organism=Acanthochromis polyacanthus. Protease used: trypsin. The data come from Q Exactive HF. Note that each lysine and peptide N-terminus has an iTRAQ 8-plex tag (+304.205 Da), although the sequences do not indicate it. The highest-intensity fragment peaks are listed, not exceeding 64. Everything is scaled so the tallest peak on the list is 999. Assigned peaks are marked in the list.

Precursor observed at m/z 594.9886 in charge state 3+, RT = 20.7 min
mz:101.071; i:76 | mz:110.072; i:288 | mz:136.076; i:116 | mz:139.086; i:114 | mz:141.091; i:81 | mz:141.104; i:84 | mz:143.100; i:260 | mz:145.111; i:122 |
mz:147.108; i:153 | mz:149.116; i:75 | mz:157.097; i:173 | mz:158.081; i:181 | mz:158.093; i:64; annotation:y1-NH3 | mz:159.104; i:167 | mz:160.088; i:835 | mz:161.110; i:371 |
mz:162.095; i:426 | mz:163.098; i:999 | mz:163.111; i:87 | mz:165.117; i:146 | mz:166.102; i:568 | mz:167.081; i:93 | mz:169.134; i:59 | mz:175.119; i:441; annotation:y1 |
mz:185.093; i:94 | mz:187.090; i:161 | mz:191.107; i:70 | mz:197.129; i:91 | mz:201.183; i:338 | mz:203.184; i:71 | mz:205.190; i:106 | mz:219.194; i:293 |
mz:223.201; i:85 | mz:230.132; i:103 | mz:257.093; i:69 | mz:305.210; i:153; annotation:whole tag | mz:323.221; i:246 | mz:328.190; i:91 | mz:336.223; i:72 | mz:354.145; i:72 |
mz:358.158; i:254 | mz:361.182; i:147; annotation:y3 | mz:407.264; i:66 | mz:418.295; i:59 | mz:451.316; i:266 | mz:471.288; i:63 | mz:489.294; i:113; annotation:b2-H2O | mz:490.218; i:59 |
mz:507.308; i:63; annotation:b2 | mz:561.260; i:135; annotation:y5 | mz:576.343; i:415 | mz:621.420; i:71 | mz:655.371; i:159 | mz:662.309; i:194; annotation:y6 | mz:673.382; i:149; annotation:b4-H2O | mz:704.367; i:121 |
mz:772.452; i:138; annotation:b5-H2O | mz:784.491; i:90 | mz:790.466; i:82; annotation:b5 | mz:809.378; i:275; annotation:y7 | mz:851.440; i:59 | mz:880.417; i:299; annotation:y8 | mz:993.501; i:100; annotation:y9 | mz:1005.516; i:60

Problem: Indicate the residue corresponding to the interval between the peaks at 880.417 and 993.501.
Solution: The gap amounts to 113.084; the matching residue is leucine or isoleucine (L/I) at residue mass 113.084.

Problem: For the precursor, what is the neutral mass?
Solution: With 1.00728 as the proton mass, (m/z − 1.00728) × 3 = 1781.944 Da.

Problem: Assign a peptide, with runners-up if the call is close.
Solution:
#1 TTPSVIAFTAEGER (99%)

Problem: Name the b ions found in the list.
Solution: b2 and b5.